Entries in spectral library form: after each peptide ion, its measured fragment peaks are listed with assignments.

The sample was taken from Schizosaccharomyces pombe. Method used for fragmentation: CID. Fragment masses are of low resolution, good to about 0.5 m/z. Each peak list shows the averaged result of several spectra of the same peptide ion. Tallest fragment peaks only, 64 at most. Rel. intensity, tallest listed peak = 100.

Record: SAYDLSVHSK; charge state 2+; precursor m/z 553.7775
960.50 (8) (b9), 949.50 (17) (y8+i), 948.40 (36) (y8), 930.40 (10), 874.40 (9) (b8+i)
873.40 (16) (b8), 786.40 (18) (y7+i), 785.40 (71) (y7), 767.40 (18) (y7-H2O), 715.40 (8)
689.40 (7), 688.60 (18), 671.40 (18) (y6+i), 670.30 (69) (y6), 652.50 (12)
650.30 (13), 527.10 (23), 526.10 (7), 525.30 (9), 524.20 (9)
523.00 (13), 522.20 (21) (a5), 521.30 (15), 520.30 (9), 519.40 (14)
518.40 (48), 517.60 (8), 516.70 (9), 512.00 (15), 510.40 (15) (y9^2)
509.50 (10), 505.10 (8), 504.20 (15), 501.30 (18), 500.30 (20)
498.60 (11), 496.70 (7), 493.00 (8), 492.10 (7), 491.50 (10)
489.70 (9), 487.30 (7), 482.50 (14), 478.00 (8), 474.90 (100) (y8^2)
470.30 (21) (y4), 465.80 (51) (y8-H2O^2), 464.20 (12), 456.90 (8), 444.40 (8)
440.00 (9), 437.20 (15) (b4), 419.00 (10), 391.20 (7), 371.30 (21) (y3)
355.30 (9), 353.10 (13), 335.30 (7), 322.20 (7) (b3), 306.10 (7)
279.20 (20) (y5^2), 277.10 (7), 234.10 (13) (y2), 225.10 (10)
Posterior probability: 0.99

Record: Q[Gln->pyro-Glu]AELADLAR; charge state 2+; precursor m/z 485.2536
832.50 (4), 822.60 (9), 795.30 (34) (b8), 778.50 (5), 760.40 (4)
736.50 (8), 735.50 (64), 724.30 (29) (b7), 718.60 (3), 717.50 (6)
696.50 (4), 658.40 (10) (y6), 648.40 (9), 641.10 (3), 639.90 (3)
611.30 (25) (b6), 600.30 (4), 597.50 (4), 596.60 (57), 587.30 (8)
583.20 (7), 576.00 (3), 566.20 (5), 548.60 (4), 545.30 (55) (y5)
540.50 (3), 538.20 (4), 534.60 (13), 522.90 (4), 496.20 (56) (b5)
478.70 (8), 476.90 (17), 476.20 (80) (precursor-H2O^2), 474.40 (100) (y4), 472.20 (6)
470.40 (4), 468.20 (3), 467.40 (86), 463.80 (4), 459.20 (5)
456.80 (3), 454.10 (3), 443.40 (3), 436.30 (3), 425.20 (44) (b4)
420.60 (3), 419.50 (3), 407.30 (4), 397.20 (8) (a4), 394.30 (3)
387.30 (19), 367.00 (3), 359.40 (76) (y3), 350.70 (13), 331.00 (3)
312.20 (6) (b3), 274.30 (10), 261.20 (3), 246.20 (22) (y2), 235.20 (12)
217.20 (3), 207.20 (9), 175.10 (17) (y1), 162.10 (6)
Posterior probability: 0.99

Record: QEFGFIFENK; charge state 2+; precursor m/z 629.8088
1002.30 (1) (y8+i), 1001.40 (4) (y8), 973.40 (3), 966.40 (2), 854.50 (3) (y7)
852.30 (1), 819.40 (3), 797.30 (2), 743.90 (1), 730.80 (2)
706.30 (2) (b6-NH3+i), 705.30 (6) (b6-NH3), 694.30 (2), 677.30 (1), 651.40 (2) (y5+i)
650.30 (11) (y5), 621.80 (12), 620.80 (100) (precursor-H2O^2), 617.80 (2), 616.30 (1)
613.20 (2), 612.50 (6), 611.10 (4), 609.40 (2) (b5), 608.70 (2)
607.70 (2), 606.20 (1), 603.20 (2), 602.30 (2), 598.70 (1)
594.50 (2), 593.10 (2), 592.30 (9) (b5-NH3), 591.30 (1), 589.30 (1)
580.80 (1), 573.50 (2), 571.30 (1), 570.40 (2), 565.20 (2)
564.30 (4), 547.50 (2), 538.30 (2) (y4+i), 537.20 (13) (y4), 527.00 (1)
524.30 (2), 520.20 (1), 501.40 (5) (y8^2), 445.10 (3) (b4-NH3), 413.30 (2)
405.20 (1), 390.30 (1), 293.00 (1), 261.20 (3) (y2)
Posterior probability: 0.99

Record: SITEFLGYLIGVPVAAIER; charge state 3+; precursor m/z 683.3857
1300.90 (4) (y12), 1294.50 (4) (b12+i), 1293.70 (9) (b12), 1195.70 (5) (b11+i), 1194.70 (12) (b11)
1137.60 (6), 1093.50 (5), 1025.50 (5), 1024.70 (10) (y10 or b9), 1006.40 (4)
937.30 (6), 924.80 (23) (y17^2), 912.50 (5), 911.50 (27) (b8 or y9), 894.60 (5)
893.50 (4), 865.30 (3), 854.50 (12) (y8), 844.80 (6), 816.50 (4) (b16^2)
815.50 (3), 781.10 (5) (b15^2), 756.30 (29) (y7+i), 755.40 (100) (y7), 735.90 (6) (y14^2)
691.50 (5) (b6), 674.20 (4), 671.60 (4), 670.40 (4), 666.40 (8)
665.30 (24), 655.40 (3), 651.90 (5), 650.80 (7), 650.20 (7)
649.40 (5), 648.10 (10), 647.30 (67) (b12^2), 639.30 (8), 638.10 (17)
637.30 (8), 633.30 (5), 604.20 (3), 603.20 (7), 598.00 (11) (b11^2)
578.60 (4), 575.40 (4), 569.30 (18) (b10^2 or y11^2), 568.00 (5), 565.00 (6)
560.40 (6), 559.50 (9) (y5), 513.50 (3), 488.20 (8) (y4), 469.20 (4)
431.20 (4) (b4), 429.00 (26), 427.60 (4), 417.20 (6) (y3), 383.20 (5)
378.60 (46) (y7^2), 378.20 (36), 355.20 (5), 341.00 (16)
Posterior probability: 0.98

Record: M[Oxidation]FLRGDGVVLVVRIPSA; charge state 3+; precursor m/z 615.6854
991.50 (8) (b9), 892.50 (7) (b8), 854.70 (8), 829.30 (11), 823.50 (16)
802.70 (6), 790.90 (9), 787.50 (13), 786.70 (100) (b14^2), 782.80 (7)
770.20 (8), 761.70 (8), 758.40 (6), 757.20 (6), 753.80 (6)
752.80 (9), 751.80 (6), 743.90 (9), 742.60 (8) (y7+i), 741.50 (20) (y7)
735.30 (6), 731.00 (10), 730.20 (26) (b13^2), 724.70 (6), 723.70 (7)
722.90 (9), 721.90 (8), 721.20 (9), 720.00 (13), 717.10 (6)
715.20 (6), 713.60 (7), 712.00 (7), 706.20 (6), 703.20 (7)
700.40 (6), 699.30 (6), 696.00 (11), 694.60 (6), 693.20 (7)
672.40 (6), 651.80 (7) (b12^2), 643.40 (8) (y6+i), 642.30 (27) (y6), 588.50 (9)
585.20 (7), 584.10 (13), 579.50 (8), 577.70 (6), 574.90 (6)
572.40 (6), 570.40 (6), 569.60 (11), 562.50 (6), 559.10 (6)
557.30 (6), 556.40 (7), 553.40 (14), 552.70 (29) (b10^2), 543.30 (12) (y5)
538.60 (7), 496.40 (17) (b9^2), 408.30 (7) (b3), 274.30 (6)
Posterior probability: 0.99